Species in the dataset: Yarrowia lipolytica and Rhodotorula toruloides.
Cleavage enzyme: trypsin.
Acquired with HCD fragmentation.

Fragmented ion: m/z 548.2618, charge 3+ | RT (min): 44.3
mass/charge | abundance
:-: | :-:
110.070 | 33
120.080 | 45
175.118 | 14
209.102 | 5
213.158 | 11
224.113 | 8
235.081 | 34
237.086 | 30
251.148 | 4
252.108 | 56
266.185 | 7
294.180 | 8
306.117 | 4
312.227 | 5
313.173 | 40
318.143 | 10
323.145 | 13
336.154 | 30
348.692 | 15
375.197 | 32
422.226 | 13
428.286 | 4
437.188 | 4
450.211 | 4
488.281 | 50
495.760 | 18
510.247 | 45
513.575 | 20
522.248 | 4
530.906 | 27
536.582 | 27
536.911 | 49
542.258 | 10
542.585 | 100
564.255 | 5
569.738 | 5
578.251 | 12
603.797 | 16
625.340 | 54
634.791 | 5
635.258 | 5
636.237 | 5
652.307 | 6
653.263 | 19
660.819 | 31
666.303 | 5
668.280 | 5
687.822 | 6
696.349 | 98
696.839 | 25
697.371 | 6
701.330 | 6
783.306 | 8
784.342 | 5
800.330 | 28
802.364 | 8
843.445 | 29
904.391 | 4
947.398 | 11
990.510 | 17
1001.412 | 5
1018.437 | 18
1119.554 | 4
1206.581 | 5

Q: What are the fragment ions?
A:
ion	m/z
parent-NH3+++	542.585
b2	252.108
y5	625.340
y4	488.281
Imm-F	120.080
y13+++	510.247
y5++	313.173
b2-NH3	235.081
Imm-H	110.070
y3	375.197
y11++	660.819
y7	843.445
b7	800.330
b6	653.263
b9	1018.437
y8++	495.760
y8	990.510
y10++	603.797
y6++	348.692
y1	175.118
y7++	422.226
b3	323.145
b10++	578.251
b8	947.398
parent-H2O+++	542.258
a2	224.113
b7-NH3	783.306
y11-NH3++	652.307
y12-NH3++	687.822
b6-H2O	635.258
b9-NH3	1001.412
b6-NH3	636.237
b10-NH3++	569.738
b11++	634.791
int(HA)	209.102
y10	1206.581
y9	1119.554
b3-NH3	306.117
int(HL)	251.148
b4	437.188

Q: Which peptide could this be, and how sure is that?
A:
* NHANSEFFAHLAER, secure, 99%